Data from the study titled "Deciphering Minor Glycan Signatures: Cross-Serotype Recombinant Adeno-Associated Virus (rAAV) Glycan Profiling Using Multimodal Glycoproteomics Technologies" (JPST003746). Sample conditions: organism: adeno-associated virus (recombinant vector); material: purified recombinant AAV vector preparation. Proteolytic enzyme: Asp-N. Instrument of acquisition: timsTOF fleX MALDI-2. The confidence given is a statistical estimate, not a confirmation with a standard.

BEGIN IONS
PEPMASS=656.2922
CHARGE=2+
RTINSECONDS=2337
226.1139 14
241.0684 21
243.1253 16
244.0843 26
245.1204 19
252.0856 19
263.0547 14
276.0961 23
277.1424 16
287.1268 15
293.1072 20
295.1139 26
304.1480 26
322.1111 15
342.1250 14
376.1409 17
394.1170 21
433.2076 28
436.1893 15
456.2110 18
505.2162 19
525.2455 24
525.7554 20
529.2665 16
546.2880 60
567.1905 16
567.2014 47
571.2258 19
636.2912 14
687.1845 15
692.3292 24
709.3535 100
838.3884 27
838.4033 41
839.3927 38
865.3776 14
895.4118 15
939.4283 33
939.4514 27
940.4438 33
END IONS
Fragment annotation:
ion	m/z
y(3) +EER	433.2076
y(4) +L	546.2880
y(5) +Y	709.3535
y(6) +E	838.3884
y(7) +T	939.4514
y(4)-NH3	529.2665
y(5)-NH3	692.3292
y(8)-H2O++	525.2455
Interpretation: EDQTEYLEER
Reliability: probable
Runners-up: -
Precursor error: +5.5 ppm; Bond coverage: 5 of 9; Neutral mass: 1310.570 Da